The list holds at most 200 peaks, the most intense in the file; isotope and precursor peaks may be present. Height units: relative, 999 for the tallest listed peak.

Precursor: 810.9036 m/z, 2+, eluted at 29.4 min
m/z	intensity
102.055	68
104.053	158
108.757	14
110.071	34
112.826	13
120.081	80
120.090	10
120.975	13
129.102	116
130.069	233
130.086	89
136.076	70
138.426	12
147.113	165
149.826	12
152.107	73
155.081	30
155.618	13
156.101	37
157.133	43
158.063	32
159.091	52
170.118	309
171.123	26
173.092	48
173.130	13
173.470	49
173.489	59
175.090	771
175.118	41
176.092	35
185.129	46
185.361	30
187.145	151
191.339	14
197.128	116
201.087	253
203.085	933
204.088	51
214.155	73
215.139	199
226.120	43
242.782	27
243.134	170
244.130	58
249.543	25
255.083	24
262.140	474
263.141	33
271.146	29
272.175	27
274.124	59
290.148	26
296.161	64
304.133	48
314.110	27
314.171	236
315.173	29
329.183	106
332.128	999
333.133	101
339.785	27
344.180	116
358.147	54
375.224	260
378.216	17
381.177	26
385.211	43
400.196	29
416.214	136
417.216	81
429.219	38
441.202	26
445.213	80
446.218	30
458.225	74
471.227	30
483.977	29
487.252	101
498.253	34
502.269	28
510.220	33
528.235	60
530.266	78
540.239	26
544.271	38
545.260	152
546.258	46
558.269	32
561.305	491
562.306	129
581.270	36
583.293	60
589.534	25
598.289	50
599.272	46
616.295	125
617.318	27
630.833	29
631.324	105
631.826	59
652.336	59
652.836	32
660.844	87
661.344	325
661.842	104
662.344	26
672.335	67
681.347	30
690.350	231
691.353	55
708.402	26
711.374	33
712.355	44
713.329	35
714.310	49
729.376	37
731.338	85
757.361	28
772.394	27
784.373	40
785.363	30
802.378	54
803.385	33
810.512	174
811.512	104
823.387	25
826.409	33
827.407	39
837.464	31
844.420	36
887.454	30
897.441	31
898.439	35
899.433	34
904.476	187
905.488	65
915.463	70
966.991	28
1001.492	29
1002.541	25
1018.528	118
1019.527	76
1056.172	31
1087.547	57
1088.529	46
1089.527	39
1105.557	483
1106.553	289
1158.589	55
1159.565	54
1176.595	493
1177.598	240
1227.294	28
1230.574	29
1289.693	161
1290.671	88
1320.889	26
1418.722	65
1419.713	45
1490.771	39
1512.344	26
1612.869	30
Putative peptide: MAELASNK[+86.0368]EWLDK - 0.90
Modifications: hydroxyisobutyrylation on K8; Precursor error: +3.8 ppm; Matched intensity: 64%; Bond coverage: 11 of 12; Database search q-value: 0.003; Species: Mus musculus; Measured neutral mass: 1619.793 Da
Labelled peaks:
- E immonium, 102.06
- M immonium, 104.05
- y1-H2O+, 129.10
- y1-NH3+, 130.09
- y1+, 147.11
- int LA-CO, 157.13
- W immonium, 159.09
- int AE-CO, 173.09
- a2+, 175.09
- a2+ iso1, 176.09
- int LA, 185.13
- int AE, 201.09
- b2+, 203.09
- b2+ iso1, 204.09
- int EL-CO, 215.14
- int EL, 243.13
- y2-H2O+, 244.13
- y2+, 262.14
- y2+ iso1, 263.14
- int AEL-H2O, 296.16
- a3+, 304.13
- int AEL, 314.17
- int AEL iso1, 315.17
- int NK[+86.0368], 329.18
- b3+, 332.13
- b3+ iso1, 333.13
- y3+, 375.22
- int AELA, 385.21
- int SNK[+86.0368], 416.21
- a4+, 417.22
- b4+, 445.21
- b4+ iso1, 446.22
- int NK[+86.0368]E, 458.23
- int ASNK[+86.0368], 487.25
- int K[+86.0368]EW, 530.27
- int SNK[+86.0368]E, 545.26
- int SNK[+86.0368]E iso1, 546.26
- y4+, 561.31
- y4+ iso1, 562.31
- y5-H2O+, 672.34
- y5+, 690.35
- y5+ iso1, 691.35
- y6-NH3+, 887.45
- y6+, 904.48
- y7-NH3+, 1001.49
- y7+, 1018.53
- y7+ iso1, 1019.53
- y8-H2O+, 1087.55
- y8-NH3+, 1088.53
- y8-NH3+ iso1, 1089.53
- y8+, 1105.56
- y8+ iso1, 1106.55
- y9-H2O+, 1158.59
- y9-NH3+, 1159.57
- y9+, 1176.60
- y9+ iso1, 1177.60
- y11+, 1418.72
- y11+ iso1, 1419.71

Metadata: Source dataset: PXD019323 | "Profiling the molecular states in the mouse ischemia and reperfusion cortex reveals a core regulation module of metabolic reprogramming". The sample was sourced from Mus musculus. Protease: trypsin. Data were collected with HCD fragmentation on Q Exactive Plus.